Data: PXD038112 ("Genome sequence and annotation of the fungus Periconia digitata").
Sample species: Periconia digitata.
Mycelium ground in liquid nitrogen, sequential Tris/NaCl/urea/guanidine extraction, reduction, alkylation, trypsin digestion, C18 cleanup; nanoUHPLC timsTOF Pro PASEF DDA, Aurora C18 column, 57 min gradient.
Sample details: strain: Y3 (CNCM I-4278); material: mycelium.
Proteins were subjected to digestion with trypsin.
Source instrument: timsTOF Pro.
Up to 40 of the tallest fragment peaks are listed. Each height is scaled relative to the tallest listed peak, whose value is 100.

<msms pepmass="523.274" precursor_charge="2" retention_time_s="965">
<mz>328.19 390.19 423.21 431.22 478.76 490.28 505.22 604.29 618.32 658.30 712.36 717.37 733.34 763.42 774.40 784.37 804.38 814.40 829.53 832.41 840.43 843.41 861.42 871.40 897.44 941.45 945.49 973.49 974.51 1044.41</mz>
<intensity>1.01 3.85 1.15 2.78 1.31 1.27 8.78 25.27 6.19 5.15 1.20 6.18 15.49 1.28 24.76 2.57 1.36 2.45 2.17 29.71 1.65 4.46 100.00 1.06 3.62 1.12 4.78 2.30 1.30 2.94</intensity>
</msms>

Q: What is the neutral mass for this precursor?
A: The m/z less the proton mass (1.00728), all multiplied by 2, is 1044.533 Da.

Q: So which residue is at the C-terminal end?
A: Lysine [K].

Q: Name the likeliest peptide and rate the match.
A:
1. AISGIVDGEGK (high, 99%)

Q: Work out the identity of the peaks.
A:
- y4, 390.19
- y9 2+, 431.22
- y10-H2O 2+, 478.76
- y5, 505.22
- y6, 604.29
- y7, 717.37
- y8, 774.40
- y9-H2O, 843.41
- y9, 861.42
- y10, 974.51

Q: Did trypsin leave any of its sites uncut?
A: Zero.